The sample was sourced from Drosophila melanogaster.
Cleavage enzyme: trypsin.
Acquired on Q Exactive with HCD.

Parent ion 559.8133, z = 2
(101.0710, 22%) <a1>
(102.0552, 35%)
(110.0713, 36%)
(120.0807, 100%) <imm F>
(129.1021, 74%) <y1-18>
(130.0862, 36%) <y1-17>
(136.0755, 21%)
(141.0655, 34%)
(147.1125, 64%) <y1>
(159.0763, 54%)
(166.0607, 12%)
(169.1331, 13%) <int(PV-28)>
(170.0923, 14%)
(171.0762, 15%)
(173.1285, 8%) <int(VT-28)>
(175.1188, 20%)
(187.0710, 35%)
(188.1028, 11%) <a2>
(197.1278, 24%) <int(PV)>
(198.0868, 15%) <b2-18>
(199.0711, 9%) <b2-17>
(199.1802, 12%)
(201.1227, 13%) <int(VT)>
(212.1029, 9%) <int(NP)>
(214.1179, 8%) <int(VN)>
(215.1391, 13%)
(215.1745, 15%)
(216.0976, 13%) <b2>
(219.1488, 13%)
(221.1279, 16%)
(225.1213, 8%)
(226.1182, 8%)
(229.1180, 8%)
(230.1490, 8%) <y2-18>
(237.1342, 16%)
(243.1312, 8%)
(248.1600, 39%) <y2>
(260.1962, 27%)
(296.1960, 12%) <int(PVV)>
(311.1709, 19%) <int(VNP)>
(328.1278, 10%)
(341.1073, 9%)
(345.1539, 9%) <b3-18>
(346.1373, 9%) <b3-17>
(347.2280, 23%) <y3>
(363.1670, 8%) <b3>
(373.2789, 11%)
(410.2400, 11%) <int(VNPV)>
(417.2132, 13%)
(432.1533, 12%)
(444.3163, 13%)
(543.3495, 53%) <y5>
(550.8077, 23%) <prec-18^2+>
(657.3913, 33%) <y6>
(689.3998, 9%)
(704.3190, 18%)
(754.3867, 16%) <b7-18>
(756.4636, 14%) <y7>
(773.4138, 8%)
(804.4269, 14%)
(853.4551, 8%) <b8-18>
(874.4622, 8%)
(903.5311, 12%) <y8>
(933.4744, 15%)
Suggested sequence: QSFVNPVVTK (99%)
Elemental formula: C51H83N13O15 | Matched intensity: 56% | Bonds covered: 7 of 9 | Neutral mass: 1117.612 Da | Residues the ladder does not order: Q1-S2, P6-V7